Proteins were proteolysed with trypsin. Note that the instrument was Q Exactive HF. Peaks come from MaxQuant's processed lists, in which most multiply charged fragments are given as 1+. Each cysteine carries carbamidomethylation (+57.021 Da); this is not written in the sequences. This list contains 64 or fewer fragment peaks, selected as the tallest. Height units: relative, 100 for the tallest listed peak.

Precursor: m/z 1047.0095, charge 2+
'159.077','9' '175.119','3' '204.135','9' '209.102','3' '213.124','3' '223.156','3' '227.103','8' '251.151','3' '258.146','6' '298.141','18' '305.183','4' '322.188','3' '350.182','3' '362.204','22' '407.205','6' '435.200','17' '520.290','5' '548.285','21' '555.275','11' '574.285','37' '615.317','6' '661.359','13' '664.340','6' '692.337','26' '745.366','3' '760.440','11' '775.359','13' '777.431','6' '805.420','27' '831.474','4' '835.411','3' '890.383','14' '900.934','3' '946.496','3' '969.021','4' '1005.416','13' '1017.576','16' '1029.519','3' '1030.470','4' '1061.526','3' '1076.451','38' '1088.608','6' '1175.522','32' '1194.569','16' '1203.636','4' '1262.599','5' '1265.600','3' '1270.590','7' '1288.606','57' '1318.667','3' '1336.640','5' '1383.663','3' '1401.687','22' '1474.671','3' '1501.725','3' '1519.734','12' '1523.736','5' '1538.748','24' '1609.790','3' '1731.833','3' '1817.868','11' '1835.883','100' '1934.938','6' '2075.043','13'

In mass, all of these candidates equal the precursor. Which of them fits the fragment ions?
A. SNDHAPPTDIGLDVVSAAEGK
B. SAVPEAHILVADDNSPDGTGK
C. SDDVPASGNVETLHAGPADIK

B fits best. Matching b and y ions: 2 for A, 26 for B and 0 for C.

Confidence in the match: 99%
Fragment ions:
y2	204.135
y3	305.183
y4	362.204
y6	574.285
y8	775.359
y9	890.383
y10	1005.416
y11	1076.451
y12	1175.522
y13	1288.606
y14	1401.687
y15	1538.748
y16	1609.790
y18	1835.883
y19	1934.938
b2	159.077
b3	258.146
b6	555.275
b7	692.337
b8	805.420
b10	1017.576
b11	1088.608
b12	1203.636
b13	1318.667
b15	1519.734
b17	1731.833
y13-H2O	1270.590
y18-H2O	1817.868
b15-H2O	1501.725
a7	664.340
a8	777.431
internal AH	209.102
internal HI-CO	223.156
internal PE	227.103
internal HI	251.151
internal PEA	298.141
internal AHI	322.188
internal PEAH	435.200
internal PEAHI	548.285